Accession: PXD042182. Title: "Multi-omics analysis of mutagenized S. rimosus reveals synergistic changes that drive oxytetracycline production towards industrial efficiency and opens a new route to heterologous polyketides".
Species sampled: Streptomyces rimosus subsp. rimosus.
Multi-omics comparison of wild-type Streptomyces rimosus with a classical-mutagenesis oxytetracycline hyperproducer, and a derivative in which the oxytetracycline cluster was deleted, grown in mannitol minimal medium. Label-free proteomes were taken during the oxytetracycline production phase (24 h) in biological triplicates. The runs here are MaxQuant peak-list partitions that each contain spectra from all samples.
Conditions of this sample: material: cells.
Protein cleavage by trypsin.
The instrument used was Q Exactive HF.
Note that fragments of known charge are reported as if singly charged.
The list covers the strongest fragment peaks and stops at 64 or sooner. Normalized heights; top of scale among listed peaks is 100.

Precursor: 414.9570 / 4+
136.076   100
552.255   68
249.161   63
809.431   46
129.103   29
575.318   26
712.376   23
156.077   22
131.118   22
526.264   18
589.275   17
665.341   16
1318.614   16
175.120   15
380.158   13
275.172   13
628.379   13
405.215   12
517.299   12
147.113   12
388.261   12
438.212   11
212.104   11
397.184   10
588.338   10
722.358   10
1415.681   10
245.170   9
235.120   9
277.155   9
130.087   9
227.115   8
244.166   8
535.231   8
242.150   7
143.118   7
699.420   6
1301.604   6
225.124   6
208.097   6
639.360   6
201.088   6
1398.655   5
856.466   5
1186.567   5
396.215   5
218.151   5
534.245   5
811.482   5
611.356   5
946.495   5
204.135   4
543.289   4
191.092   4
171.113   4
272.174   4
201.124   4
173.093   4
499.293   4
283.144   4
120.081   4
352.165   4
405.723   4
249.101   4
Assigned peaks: 175.12 [y1], 405.22 [y3], 575.32 [y5], 712.38 [y6], 809.43 [y7], 946.50 [y8], 1318.61 [y11], 1415.68 [y12], 242.15 [b2], 396.22 [y7-H2O(2+)], 1186.57 [y10-H2O], 1301.60 [y11-NH3], 1398.66 [y12-NH3], 225.12 [b2-NH3]
Candidates: {"LQPNEEHPHGLTER": 0.99}
Modified residues: none; Formula: C70H109N23O24; Calculated monoisotopic mass: 1655.8016 Da; Error: -1.6 ppm; Share of listed intensity explained: 22%; Cleavages seen: 8 of 13; From protein: Probable phosphoketolase (xfp, A0ABY3YVD1); Residues: 662-675; Taxon: Streptomyces rimosus; Order taken from the database: L1-Q2, N4-E6, G10-L11, T12-E13